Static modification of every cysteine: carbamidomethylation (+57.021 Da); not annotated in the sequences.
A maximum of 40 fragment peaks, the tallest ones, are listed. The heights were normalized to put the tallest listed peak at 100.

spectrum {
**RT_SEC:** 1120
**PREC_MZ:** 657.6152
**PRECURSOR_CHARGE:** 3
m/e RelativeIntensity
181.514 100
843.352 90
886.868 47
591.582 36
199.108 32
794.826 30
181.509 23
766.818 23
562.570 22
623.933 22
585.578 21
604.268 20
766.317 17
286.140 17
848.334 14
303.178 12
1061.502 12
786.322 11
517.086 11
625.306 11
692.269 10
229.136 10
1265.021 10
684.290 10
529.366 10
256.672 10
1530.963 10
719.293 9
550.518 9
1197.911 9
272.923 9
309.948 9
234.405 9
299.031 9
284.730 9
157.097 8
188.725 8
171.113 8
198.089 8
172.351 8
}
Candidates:
1. TPSPGPGGGKGDDEDGEDAGR | 90%
Modified residues: none
Precursor error: -0.6 ppm
Cleavages seen: 9 of 20
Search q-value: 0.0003
Precursor neutral mass: 1969.824 Da
Order taken from the database: P6-D13, G16-D18, A19-R21
What each peak is:
843.35,y_18^2
886.87,y_19^2
591.58,y_19^3
199.11,b_2
794.83,y_17^2
766.82,y_16^2 iso1
562.57,y_18^3
623.93,y_20^3
604.27,y_6
766.32,y_16^2
286.14,b_3
848.33,y_8
303.18,y_3
684.29,b_15^2
719.29,y_7
171.11,a_2

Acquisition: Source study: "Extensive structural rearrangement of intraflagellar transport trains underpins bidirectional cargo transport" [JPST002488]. The biological source of the sample is Chlamydomonas reinhardtii. The study determines the structure of retrograde intraflagellar transport trains in Chlamydomonas cilia using cryo-electron tomography and in situ cross-linking mass spectrometry. Cilia from a temperature-sensitive dynein-2 mutant, shifted to the restrictive temperature to enrich retrograde trains, were cross-linked with DSSO during deciliation. Size-exclusion fractions of the digest were analysed by LC-MS in two independent preparations. Deciliated cilia cross-linked in situ with 1 mM DSSO, acetone precipitated, reduced, alkylated, digested with trypsin/LysC, C18 desalted, fractionated by Superdex 30 size exclusion chromatography; Orbitrap Eclipse LC-MS with FAIMS at several compensation voltages. Experimental condition: strain: CC-4422 (dhc1b-3, mt+); genotype: dhc1b-3 temperature-sensitive dynein-2 heavy chain mutant; material: cilia; treatment: 34 °C for 10 hours, in situ DSSO cross-linking; medium: Tris-acetate-phosphate (TAP); extract: DSSO cross-linked peptides, size exclusion chromatography fraction; fraction: SEC B12. The proteins were cleaved with trypsin. Run on Orbitrap Eclipse.